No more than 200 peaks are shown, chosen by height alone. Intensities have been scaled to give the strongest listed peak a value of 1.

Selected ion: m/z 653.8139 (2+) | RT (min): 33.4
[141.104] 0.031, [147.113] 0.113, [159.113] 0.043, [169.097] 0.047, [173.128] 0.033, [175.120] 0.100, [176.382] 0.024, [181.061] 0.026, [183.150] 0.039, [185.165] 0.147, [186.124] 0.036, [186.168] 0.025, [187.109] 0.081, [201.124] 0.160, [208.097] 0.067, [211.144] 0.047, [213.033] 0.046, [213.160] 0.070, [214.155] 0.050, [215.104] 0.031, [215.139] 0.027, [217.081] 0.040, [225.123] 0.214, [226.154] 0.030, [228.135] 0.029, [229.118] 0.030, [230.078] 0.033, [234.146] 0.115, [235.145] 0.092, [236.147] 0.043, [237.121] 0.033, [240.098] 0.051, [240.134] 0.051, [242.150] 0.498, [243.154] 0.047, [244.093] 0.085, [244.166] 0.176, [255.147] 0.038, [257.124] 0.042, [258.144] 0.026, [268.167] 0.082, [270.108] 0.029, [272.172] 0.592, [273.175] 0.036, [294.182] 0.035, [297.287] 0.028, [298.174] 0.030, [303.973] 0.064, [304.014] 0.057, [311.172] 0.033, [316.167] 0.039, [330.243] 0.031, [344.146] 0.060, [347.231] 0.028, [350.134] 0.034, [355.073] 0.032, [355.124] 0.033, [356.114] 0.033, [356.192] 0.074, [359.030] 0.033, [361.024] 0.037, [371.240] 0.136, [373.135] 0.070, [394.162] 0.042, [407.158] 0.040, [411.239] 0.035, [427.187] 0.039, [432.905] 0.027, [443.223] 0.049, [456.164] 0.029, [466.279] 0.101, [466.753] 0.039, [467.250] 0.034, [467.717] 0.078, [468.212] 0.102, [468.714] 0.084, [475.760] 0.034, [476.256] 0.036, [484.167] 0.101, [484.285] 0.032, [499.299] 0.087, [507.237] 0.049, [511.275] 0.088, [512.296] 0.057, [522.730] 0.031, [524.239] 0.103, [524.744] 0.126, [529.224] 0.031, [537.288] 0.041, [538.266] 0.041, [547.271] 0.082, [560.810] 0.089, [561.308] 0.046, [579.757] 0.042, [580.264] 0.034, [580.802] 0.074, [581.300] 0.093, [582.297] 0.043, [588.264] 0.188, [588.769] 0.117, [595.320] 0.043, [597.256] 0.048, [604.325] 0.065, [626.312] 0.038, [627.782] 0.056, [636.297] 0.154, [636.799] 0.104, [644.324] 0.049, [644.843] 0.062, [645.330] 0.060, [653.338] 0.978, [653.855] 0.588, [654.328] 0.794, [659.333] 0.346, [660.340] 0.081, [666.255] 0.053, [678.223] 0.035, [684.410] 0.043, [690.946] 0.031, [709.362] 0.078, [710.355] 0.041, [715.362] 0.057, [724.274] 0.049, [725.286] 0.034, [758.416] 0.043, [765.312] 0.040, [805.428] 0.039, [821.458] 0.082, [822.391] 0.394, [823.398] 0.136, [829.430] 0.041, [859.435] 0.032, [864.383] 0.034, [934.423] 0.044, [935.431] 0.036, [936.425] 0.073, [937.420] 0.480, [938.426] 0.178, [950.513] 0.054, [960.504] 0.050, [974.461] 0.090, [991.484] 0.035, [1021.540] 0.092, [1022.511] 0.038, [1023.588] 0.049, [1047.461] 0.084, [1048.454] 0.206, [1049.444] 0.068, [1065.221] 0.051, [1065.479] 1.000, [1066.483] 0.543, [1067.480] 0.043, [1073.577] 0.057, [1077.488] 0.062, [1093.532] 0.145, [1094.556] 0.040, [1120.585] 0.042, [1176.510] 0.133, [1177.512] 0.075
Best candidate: LQQDYC[Carbamidomethyl]QVPR - 0.99
Modifications: carbamidomethylation on C6
Calculated mass: 1305.6136 Da
Mass error: -0.2 ppm
Bonds covered: 8 of 9
Protein: Guanylate binding protein family member 6 (LOC513659, F1N1I1)
Position in protein: 442-451
Species: Bos taurus
Measured neutral mass: 1305.613 Da
Peak identities:
mz,ion
175.120,y1
214.155,a2
225.123,b2-17
228.135,QV internal
242.150,b2
243.154,b2 M+1
244.093,QD internal
255.147,y2-17
257.124,QQ internal
272.172,y2
273.175,y2 M+1
371.240,y3
407.158,QDY internal
468.212,b4-17
499.299,y4
524.239,y8-18(2+)
524.744,y8-18(2+) M+1
588.264,y9-18(2+)
588.769,y9-18(2+) M+1
659.333,y5
660.340,y5 M+1
822.391,y6
823.398,y6 M+1
937.420,y7
938.426,y7 M+1
1047.461,y8-18
1048.454,y8-17
1065.479,y8
1066.483,y8 M+1
1067.480,y8 M+2
1176.510,y9-17
1177.512,y9-17 M+1

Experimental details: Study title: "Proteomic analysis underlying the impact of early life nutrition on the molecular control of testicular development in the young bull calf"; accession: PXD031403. The sample derives from Bos taurus. Conditions of this sample: material: testes parenchyma. Protease for the digest: trypsin. The peptide ions were fragmented by HCD; the mass spectrometer was Q Exactive.